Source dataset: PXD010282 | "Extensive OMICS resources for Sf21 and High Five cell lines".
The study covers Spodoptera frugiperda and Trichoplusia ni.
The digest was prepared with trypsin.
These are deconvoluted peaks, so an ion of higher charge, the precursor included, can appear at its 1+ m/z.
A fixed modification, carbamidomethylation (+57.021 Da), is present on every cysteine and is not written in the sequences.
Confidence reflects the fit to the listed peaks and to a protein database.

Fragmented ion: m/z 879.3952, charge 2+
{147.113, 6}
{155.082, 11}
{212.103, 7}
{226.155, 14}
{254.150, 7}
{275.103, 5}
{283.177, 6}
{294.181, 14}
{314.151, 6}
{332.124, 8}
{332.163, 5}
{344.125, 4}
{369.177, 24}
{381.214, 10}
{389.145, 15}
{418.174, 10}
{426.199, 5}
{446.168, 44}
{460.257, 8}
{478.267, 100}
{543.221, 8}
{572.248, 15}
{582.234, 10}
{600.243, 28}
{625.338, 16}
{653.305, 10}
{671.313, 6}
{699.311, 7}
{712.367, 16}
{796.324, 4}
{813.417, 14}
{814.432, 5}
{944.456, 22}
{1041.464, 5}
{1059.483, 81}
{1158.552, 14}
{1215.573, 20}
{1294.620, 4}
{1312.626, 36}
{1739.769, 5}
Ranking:
* [Gln->pyro-Glu]-QYGGGPGVDMTSFPSFK (99%)
Molecular formula: C80H112N18O25S; Precursor mass error: -0.5 ppm; Matched intensity: 92%; From protein: ATP synthase-coupling factor 6, mitochondrial-like (LOC113506716, A0A7E5WWW9); Position in protein: 105-121; Taxon: Trichoplusia ni
Assigned peaks:
{147.113, 6} y1
{155.082, 11} int(GP)
{212.103, 7} int(GGP)
{226.155, 14} ?
{254.150, 7} int(PGV)
{275.103, 5} b2
{283.177, 6} ?
{294.181, 14} y2
{314.151, 6} int(SFP-H2O)
{332.124, 8} b3
{332.163, 5} int(SFP)
{344.125, 4} ?
{369.177, 24} int(PGVD)
{381.214, 10} y3
{389.145, 15} b4
{418.174, 10} a5
{426.199, 5} ?
{446.168, 44} b5
{460.257, 8} y4-H2O
{478.267, 100} y4
{543.221, 8} b6
{572.248, 15} a7
{582.234, 10} b7-H2O
{600.243, 28} b7
{625.338, 16} y5
{653.305, 10} ?
{671.313, 6} a8
{699.311, 7} b8
{712.367, 16} y6
{796.324, 4} b9-H2O
{813.417, 14} y7
{814.432, 5} ?
{944.456, 22} y8
{1041.464, 5} y9-H2O
{1059.483, 81} y9
{1158.552, 14} y10
{1215.573, 20} y11
{1294.620, 4} y12-H2O
{1312.626, 36} y12
{1739.769, 5} ?